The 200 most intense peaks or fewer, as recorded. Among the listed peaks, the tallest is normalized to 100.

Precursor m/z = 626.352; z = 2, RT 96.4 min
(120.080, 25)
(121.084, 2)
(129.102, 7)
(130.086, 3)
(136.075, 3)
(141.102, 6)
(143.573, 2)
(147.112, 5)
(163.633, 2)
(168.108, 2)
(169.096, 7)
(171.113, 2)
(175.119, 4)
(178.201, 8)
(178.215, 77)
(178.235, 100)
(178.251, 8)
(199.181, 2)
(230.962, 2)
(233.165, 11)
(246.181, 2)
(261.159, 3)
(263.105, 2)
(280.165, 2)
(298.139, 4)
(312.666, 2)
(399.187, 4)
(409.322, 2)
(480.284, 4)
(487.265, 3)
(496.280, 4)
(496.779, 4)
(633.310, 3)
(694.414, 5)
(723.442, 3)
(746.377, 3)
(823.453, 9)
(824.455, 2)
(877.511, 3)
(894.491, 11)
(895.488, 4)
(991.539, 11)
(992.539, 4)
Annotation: 120.08 imm(F) | 121.08 imm(F) 13C | 129.10 y1-H2O | 130.09 y1-NH3 | 147.11 y1 | 233.17 a2 | 246.18 y2 | 261.16 b2 | 298.14 internal PAE | 399.19 internal PAET | 480.28 y4 | 496.28 y9++ | 496.78 y9++ 13C | 694.41 y6 | 823.45 y7 | 824.46 y7 13C | 894.49 y8 | 895.49 y8 13C | 991.54 y9 | 992.54 y9 13C
Peptide matches:
  FLPAETISFVK (high)
PTMs: none
Theoretical neutral mass: 1250.6911 Da
Bond coverage: 7 of 10
Precursor neutral mass: 1250.689 Da

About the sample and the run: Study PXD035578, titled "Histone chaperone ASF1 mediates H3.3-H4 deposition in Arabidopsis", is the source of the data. The sample derives from Arabidopsis thaliana. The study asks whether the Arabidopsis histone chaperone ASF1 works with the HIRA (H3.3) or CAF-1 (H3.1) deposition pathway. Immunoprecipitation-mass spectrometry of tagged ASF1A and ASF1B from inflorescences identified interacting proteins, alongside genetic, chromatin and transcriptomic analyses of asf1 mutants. Conditions of this sample: strain: Col-0; method: IP-MS, 140 min gradient, Orbitrap. Digestion: trypsin. Fragmented using HCD.